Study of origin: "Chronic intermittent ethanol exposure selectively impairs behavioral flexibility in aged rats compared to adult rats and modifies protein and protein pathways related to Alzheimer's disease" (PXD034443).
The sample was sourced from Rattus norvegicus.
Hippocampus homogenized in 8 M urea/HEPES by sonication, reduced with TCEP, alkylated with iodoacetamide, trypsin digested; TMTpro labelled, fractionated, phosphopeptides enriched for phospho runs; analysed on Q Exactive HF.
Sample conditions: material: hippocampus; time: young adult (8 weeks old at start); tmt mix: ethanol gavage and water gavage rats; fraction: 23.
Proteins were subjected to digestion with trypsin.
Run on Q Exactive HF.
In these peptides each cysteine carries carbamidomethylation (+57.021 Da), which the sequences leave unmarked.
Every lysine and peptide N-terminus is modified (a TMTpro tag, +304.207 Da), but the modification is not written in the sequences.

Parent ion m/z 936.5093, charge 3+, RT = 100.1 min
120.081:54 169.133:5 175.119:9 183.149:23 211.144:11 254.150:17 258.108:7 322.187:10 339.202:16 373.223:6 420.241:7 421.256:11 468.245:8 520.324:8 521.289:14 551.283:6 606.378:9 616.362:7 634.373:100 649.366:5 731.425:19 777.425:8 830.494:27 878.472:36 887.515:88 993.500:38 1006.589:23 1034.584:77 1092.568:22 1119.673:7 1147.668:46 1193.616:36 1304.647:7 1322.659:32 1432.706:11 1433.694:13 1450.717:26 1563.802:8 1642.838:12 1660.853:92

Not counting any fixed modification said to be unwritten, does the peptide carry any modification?
Modifications to report: none.

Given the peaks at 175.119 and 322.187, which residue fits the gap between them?
A residue mass of 147.068, that of phenylalanine (F), matches the observed gap of 147.068.

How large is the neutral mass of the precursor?
The value is 2806.506 Da, the product of (m/z − 1.00728) and 3.

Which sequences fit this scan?
DTLPVGFIPIQETVDTQEVVFR
Confidence: very high
Lower-ranked matches: nothing close

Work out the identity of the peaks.
- 175.119: y1
- 322.187: y2
- 421.256: y3
- 520.324: y4
- 649.366: y5
- 777.425: y6
- 878.472: y7
- 993.500: y8
- 1092.568: y9
- 1193.616: y10
- 1322.659: y11
- 1450.717: y12
- 1563.802: y13
- 1660.853: y14
- 420.241: b1
- 521.289: b2
- 634.373: b3
- 731.425: b4
- 830.494: b5
- 887.515: b6
- 1034.584: b7
- 1147.668: b8
- 1304.647: y11-H2O
- 1432.706: y12-H2O
- 1433.694: y12-NH3
- 1642.838: y14-H2O
- 616.362: b3-H2O
- 606.378: a3
- 1006.589: a7
- 1119.673: a8
- 183.149: internal LP-CO
- 211.144: internal LP
- 254.150: internal PVG
- 258.108: internal QE
- 339.202: internal PIQ
- 468.245: internal PIQE
- 120.081: immonium F

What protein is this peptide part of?
Multivesicular body subunit 12B (Mvb12b, A0ABK0L6V2), residues 123 to 144.

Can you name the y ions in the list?
y1, y2, y3, y4, y5, y6, y7, y8, y9, y10, y11, y12, y13 and y14.

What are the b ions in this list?
b1, b2, b3, b4, b5, b6, b7 and b8.